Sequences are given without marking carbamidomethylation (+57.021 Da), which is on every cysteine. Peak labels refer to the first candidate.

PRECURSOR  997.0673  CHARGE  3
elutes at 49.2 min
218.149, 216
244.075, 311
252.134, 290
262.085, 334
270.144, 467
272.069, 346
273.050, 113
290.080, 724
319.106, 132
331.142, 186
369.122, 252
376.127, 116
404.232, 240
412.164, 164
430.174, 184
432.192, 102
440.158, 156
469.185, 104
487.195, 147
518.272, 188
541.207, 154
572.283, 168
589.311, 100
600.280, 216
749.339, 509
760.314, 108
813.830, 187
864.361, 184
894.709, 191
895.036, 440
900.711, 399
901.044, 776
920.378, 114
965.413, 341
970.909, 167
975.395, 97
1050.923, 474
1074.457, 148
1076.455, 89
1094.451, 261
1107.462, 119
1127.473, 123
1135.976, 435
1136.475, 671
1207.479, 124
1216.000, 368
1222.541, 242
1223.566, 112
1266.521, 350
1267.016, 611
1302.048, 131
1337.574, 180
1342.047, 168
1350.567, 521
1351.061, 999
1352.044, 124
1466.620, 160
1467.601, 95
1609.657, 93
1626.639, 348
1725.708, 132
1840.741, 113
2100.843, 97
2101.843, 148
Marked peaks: y9 = 1094.451, y10 = 1222.541, y11 = 1337.574, y12 = 1466.620, y13 = 1626.639, y13++ = 813.830, y14 = 1725.708, y15++ = 920.378, y16++ = 970.909, y17 = 2100.843, y17++ = 1050.923, y18++ = 1107.462, y19++ = 1135.976, y20++ = 1216.000, y21++ = 1266.521, y22++ = 1302.048, y23++ = 1350.567, y23+++ = 900.711, b2 = 290.080, y19-NH3++ = 1127.473, y20-NH3++ = 1207.479, y23-NH3++ = 1342.047, b2-H2O = 272.069, b3-H2O = 369.122, b4-H2O = 440.158, b5-H2O = 541.207, a2 = 262.085, y23+++ M+1 = 901.044, y19++ M+1 = 1136.475, y21++ M+1 = 1267.016, y23++ M+1 = 1351.061, y17 M+1 = 2101.843
Top hit: ECPATCGICTNVCEDKETDCANWAQ - 90%
Modified residues: only the fixed ones; Precursor mass error: +11.6 ppm; Intensity explained: 63%; Protein match: ShKT domain-containing protein (PANT1444_LOCUS8995, A0A7S0EJK6); Location: 222-246; Order not fixed by the main ion series: E1-C2, E17-Q25

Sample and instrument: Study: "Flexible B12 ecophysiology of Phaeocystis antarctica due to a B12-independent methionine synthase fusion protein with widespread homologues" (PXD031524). The sample was obtained from Phaeocystis antarctica. Proteins were proteolysed with trypsin. The mass spectrometer used for acquisition was Q Exactive.